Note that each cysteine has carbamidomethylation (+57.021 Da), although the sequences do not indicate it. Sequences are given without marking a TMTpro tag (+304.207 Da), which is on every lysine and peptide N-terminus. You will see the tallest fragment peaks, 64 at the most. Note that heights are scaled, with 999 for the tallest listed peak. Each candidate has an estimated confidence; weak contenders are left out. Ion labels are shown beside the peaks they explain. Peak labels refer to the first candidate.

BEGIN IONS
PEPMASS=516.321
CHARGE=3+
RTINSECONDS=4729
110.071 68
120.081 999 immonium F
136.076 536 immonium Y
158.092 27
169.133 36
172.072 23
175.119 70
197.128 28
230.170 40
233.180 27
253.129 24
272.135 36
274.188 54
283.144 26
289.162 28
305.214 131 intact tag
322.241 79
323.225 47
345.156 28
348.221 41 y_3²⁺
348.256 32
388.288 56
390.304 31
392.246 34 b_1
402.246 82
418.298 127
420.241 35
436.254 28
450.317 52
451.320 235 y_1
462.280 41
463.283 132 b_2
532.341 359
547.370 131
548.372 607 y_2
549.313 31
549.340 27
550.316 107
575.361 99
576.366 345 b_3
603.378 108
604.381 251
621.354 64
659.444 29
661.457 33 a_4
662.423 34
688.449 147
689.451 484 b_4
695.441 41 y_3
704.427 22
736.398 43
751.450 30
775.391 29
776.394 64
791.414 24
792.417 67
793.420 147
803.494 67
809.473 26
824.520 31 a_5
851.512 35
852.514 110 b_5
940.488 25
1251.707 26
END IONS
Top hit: SAILYFPK
Reliability: 0.99
Other possibilities: -
Mods: only the fixed ones | Molecular formula: C63[13C]14H121N11[15N]4O17 | Theoretical neutral mass: 1545.9416 Da | Share of listed intensity explained: 55% | Cleavages seen: 7 of 7 | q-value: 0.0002 | Protein: Alpha-1-antiproteinase (Serpina1, P17475) | Position in protein: 301-308 | Protein's organism: Rattus norvegicus | Stretches of unproven order: none

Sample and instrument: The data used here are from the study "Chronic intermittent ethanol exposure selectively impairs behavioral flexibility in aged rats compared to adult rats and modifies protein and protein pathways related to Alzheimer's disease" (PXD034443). Organism: Rattus norvegicus. Sample details: material: hippocampus; time: aged (70 weeks old at start); tmt mix: ethanol gavage and water gavage rats; fraction: 21. The digest was prepared with trypsin. Measurements were performed with Q Exactive HF as the instrument.